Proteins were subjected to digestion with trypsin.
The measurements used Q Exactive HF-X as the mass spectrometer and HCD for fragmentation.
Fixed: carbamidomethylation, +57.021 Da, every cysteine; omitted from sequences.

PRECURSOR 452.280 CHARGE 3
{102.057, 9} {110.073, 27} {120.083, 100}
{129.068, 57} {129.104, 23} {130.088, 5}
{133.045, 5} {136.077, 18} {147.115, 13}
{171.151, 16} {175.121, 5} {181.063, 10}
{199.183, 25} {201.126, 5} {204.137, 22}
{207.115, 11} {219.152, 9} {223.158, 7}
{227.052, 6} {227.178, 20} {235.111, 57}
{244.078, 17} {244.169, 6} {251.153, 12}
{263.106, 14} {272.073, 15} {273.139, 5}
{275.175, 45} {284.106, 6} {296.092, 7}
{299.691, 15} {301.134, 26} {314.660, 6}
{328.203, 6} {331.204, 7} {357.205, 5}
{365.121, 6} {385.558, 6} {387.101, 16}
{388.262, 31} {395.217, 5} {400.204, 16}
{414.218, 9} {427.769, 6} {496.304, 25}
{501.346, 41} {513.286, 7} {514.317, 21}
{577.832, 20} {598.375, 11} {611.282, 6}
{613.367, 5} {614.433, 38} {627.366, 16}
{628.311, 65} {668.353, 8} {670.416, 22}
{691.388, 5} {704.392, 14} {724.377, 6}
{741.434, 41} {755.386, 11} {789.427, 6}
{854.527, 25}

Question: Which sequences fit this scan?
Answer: KAQANDIILIAGK
Confidence in the match: confident

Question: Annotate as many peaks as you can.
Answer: 129.10 y(1)-18, 130.09 y(1)-17, 147.12 y(1), 204.14 y(2), 275.18 y(3), 314.66 b(6)^2, 328.20 b(3), 388.26 y(4), 501.35 y(5), 513.29 b(5), 514.32 y(10)^2, 611.28 b(6)-17, 614.43 y(6), 628.31 b(6), 724.38 b(7)-17

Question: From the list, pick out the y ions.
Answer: y1, y2, y3, y4, y5, y6 and y10.

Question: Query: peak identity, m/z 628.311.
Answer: m/z 628.311 is identified as b(6), representing the first 6 residues (KAQAND), charge 1+.

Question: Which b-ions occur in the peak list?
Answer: b3, b5 and b6.

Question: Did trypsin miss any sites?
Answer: Missed cleavages: 1; C-terminal to K1.